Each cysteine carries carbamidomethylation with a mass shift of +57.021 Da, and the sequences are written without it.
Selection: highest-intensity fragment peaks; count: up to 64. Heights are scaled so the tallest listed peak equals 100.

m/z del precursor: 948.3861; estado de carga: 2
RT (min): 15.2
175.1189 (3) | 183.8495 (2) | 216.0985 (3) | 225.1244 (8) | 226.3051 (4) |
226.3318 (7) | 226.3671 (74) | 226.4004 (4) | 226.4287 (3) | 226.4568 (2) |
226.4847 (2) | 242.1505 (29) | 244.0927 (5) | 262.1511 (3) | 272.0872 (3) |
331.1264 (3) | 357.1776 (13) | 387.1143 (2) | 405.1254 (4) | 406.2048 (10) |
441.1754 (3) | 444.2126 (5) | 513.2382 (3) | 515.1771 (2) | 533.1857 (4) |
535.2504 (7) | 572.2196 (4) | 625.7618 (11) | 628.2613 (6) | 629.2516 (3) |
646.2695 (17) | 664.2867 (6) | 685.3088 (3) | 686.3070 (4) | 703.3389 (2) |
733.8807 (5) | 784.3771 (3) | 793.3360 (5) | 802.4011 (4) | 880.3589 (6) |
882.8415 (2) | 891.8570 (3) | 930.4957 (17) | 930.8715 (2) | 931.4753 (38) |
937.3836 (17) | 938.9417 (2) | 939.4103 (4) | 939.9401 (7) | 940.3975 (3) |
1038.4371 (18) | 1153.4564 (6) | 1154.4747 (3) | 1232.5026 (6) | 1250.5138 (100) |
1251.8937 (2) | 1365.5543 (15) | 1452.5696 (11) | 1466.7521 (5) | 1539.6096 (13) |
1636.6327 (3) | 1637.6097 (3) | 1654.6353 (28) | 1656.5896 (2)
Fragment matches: y1 at 175.1189, y2 at 262.1511, y4 at 406.2048, y5 at 535.2504, y6 at 664.2867, y7 at 793.3360, y8 at 880.3589, y9 at 937.3836, y10 at 1038.4371, y11 at 1153.4564, y12 at 1250.5138, y12++ at 625.7618, y13 at 1365.5543, y14 at 1452.5696, y15 at 1539.6096, y16 at 1654.6353, y17++ at 891.8570, b2 at 242.1505, b3 at 357.1776, b4 at 444.2126, b6 at 646.2695, b12 at 1232.5026, y16-H2O at 1636.6327, y16-NH3 at 1637.6097, y17-H2O++ at 882.8415, b2-NH3 at 225.1244, b5-H2O at 513.2382, b6-H2O at 628.2613, b6-NH3 at 629.2516, internal QD-CO at 216.0985, internal QD at 244.0927, internal QDS at 331.1264, internal DSSD at 405.1254
Interpretation: LQDSSDPDTGSEEEGSSR (90%)
PTMs: none
Calculated monoisotopic mass: 1894.7664 Da
Mass error: -4.6 ppm
Intensity explained: 62%
Backbone bonds with an ion: 16 of 17
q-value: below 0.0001
Precursor neutral mass: 1894.758 Da
Residues the ladder does not order: G15-S16

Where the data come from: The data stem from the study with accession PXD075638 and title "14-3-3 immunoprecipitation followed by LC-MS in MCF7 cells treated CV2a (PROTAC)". Source species: Homo sapiens. Conditions of this sample: strain: MCF7; material: cells; extract: pan-14-3-3 immunoprecipitation. Proteins were cut into peptides with trypsin. The peptide ions were fragmented by HCD; the mass spectrometer was Orbitrap Exploris 480.